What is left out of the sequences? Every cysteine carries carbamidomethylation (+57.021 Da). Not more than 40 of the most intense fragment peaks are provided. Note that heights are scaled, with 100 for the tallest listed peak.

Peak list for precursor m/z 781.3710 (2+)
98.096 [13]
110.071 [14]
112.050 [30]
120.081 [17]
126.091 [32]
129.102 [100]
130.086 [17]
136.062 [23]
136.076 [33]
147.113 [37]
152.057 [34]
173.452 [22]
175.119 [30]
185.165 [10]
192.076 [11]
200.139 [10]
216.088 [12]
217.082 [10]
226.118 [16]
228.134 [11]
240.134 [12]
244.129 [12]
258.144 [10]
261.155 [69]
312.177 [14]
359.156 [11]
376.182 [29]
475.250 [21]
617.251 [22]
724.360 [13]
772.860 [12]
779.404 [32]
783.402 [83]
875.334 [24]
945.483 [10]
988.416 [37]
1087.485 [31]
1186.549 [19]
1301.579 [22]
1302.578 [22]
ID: DRETDEELVVDNK
Confidence: 99%
Other possibilities: nothing close
Modified residues: none
Chemical formula: C63H104N18O28
Calculated monoisotopic mass: 1560.7267 Da
Mass error: +0.4 ppm
Explained intensity: 50%
Bond coverage: 7 of 12
Precursor neutral mass: 1560.727 Da
Stretches of unproven order: D1-D5
Fragment matches: {"y_1-H2O": 129.102, "y_1-NH3": 130.086, "y_1": 147.113, "y_2-NH3": 244.129, "y_2": 261.155, "y_3-NH3": 359.156, "y_3": 376.182, "y_4": 475.250, "b_5": 617.251, "prec-NH3^2": 772.860, "b_7": 875.334, "y_8": 945.483, "b_8": 988.416, "b_9": 1087.485, "b_10": 1186.549, "b_11": 1301.579, "b_11 isotope": 1302.578}

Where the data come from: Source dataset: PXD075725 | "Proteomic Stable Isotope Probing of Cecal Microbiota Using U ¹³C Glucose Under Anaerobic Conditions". The proteins were cleaved with trypsin. The fragmentation method was HCD, and the measurements were made on Orbitrap Fusion Lumos.